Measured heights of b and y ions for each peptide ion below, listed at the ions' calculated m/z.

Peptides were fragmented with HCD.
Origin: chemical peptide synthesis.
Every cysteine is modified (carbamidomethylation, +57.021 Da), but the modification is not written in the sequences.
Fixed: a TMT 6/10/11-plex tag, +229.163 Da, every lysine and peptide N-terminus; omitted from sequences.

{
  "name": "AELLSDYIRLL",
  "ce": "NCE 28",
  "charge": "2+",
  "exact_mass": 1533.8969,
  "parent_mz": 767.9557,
  "peak_list": [[677.434,999,"y5"],[858.477,979,"b6"],[645.866,629,"b9++"],[702.408,360,"b10++"],[430.250,270,"b2"],[301.207,180,"b1"],[656.418,170,"b4"],[543.334,160,"b3"],[879.493,120,"y7"],[1021.540,110,"b7"],[1105.662,110,"y9"],[245.186,80,"y2"],[743.450,80,"b5"],[992.578,80,"y8"],[1134.624,70,"b8"],[1234.704,70,"y10"],[401.287,50,"y3"],[792.461,40,"y6"]]
}

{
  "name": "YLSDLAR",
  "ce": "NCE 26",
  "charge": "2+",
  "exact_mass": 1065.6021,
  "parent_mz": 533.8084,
  "peak_list": [[708.377,999,"b4"],[359.240,879,"y3"],[175.119,370,"y1"],[892.498,330,"b6"],[821.461,220,"b5"],[393.234,110,"b1"],[674.383,90,"y6"],[561.299,40,"y5"],[506.318,30,"b2"],[246.156,20,"y2"]]
}

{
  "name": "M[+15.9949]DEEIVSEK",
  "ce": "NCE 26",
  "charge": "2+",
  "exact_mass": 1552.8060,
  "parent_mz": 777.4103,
  "peak_list": [[1062.588,999,"y7"],[376.276,929,"y1"],[592.350,909,"y3"],[492.233,799,"b2"],[691.419,679,"y4"],[962.470,569,"b6"],[1177.615,519,"y8"],[804.503,500,"y5"],[863.402,470,"b5"],[377.206,370,"b1"],[933.545,370,"y6"],[1178.545,350,"b8"],[750.318,320,"b4"],[505.318,250,"y2"],[621.275,250,"b3"],[1049.502,170,"b7"]]
}

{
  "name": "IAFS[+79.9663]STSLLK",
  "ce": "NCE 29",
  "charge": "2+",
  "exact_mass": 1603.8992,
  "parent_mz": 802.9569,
  "peak_list": [[376.276,999,"y1"],[343.254,989,"b1"],[414.291,629,"b2"],[877.556,500,"y6"],[489.360,420,"y2"],[561.360,400,"b3"],[602.444,200,"y3"],[689.476,200,"y4"],[1262.660,170,"y9"],[790.524,150,"y5"],[1229.638,110,"b9"],[1044.554,100,"y7"],[1191.622,90,"y8"]]
}

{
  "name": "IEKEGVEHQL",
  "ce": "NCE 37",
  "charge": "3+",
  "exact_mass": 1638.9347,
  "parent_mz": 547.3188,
  "peak_list": [[622.369,999,"b7++"],[557.847,290,"b6++"],[690.898,200,"b8++"],[508.313,180,"b5++"],[479.802,70,"b4++"],[260.160,50,"y2"],[397.219,40,"y3"],[132.102,30,"y1"],[343.254,30,"b1"],[415.281,20,"b3++"],[472.297,20,"b2"],[1243.730,20,"b7"]]
}

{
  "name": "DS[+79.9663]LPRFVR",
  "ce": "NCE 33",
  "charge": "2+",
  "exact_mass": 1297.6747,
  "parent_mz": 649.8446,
  "peak_list": [[345.197,999,"b1"],[175.119,310,"y1"],[674.410,110,"y5"],[421.256,70,"y3"],[954.492,60,"y7"],[512.195,50,"b2"],[787.494,50,"y6"],[274.187,30,"y2"],[394.250,30,"y6++"],[337.708,20,"y5++"],[562.789,20,"b7++"]]
}

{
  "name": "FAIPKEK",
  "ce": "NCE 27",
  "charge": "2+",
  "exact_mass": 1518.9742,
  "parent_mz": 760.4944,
  "peak_list": [[959.629,999,"y4"],[448.276,579,"b2"],[561.360,480,"b3"],[480.318,250,"y4++"],[377.239,230,"b1"],[1143.750,140,"y6"],[1072.713,130,"y5"],[376.276,110,"y1"],[1144.713,90,"b6"],[505.318,60,"y2"],[536.860,50,"y5++"],[572.379,50,"y6++"],[572.860,50,"b6++"],[862.576,40,"y3"],[1015.670,30,"b5"],[508.339,10,"b5++"]]
}

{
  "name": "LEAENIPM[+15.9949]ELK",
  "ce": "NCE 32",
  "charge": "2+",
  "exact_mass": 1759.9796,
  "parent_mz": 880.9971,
  "peak_list": [[899.504,999,"b6"],[786.419,895,"b5"],[862.491,541,"y5"],[376.276,437,"y1"],[472.297,416,"b2"],[672.377,354,"b4"],[343.254,291,"b1"],[489.360,291,"y2"],[543.334,208,"b3"],[618.402,104,"y3"],[975.575,42,"y6"],[1089.618,42,"y7"],[1272.634,42,"b9"],[1289.697,42,"y9"],[1418.740,42,"y10"],[431.749,21,"y5++"],[996.556,21,"b7"],[1218.660,21,"y8"],[1385.718,21,"b10"]]
}